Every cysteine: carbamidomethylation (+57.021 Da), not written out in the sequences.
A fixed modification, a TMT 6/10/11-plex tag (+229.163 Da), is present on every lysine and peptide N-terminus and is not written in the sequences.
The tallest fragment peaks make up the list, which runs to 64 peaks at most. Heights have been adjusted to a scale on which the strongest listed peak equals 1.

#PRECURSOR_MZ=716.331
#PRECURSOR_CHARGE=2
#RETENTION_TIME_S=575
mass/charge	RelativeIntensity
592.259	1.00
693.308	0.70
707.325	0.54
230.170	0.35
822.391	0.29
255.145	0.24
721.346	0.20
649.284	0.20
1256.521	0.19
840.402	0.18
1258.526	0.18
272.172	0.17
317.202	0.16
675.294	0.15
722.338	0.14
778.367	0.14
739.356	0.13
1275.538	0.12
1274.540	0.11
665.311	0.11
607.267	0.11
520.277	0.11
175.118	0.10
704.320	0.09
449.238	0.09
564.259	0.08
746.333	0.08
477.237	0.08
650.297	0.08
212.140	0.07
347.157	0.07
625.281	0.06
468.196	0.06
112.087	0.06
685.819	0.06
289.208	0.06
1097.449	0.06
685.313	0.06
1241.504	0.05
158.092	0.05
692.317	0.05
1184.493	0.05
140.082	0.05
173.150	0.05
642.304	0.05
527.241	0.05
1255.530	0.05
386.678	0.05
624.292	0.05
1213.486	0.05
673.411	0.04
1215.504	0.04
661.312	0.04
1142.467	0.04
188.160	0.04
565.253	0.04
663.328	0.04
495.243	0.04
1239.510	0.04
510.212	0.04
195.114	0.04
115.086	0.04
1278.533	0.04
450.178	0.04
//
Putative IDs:
1) SCDTPPP[Oxidation]CPR (0.45)
2) SCDTPP[Oxidation]PCPR (0.25)
Ions assigned (first sequence): 112.087 imm R-NH3 | 158.092 y1-NH3 | 175.118 y1 | 195.114 int PP | 230.170 cleaved tag | 255.145 y2-NH3 | 272.172 y2 | 289.208 a1 | 317.202 b1 | 449.238 a2 | 477.237 b2 | 527.241 y4-H2O | 564.259 a3 | 592.259 b3 | 625.281 y5-NH3 | 642.304 y5 | 665.311 a4 | 675.294 b4-H2O | 693.308 b4 | 707.325 precursor-H2O++ | 739.356 y6 | 822.391 y7-H2O | 840.402 y7 | 1097.449 y9-H2O

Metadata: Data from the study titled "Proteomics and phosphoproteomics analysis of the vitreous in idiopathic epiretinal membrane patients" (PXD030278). Source species: Homo sapiens. Recorded for this sample: material: vitreous humor. Digest: trypsin. Instrument: Orbitrap Exploris 480 (fragmentation by HCD).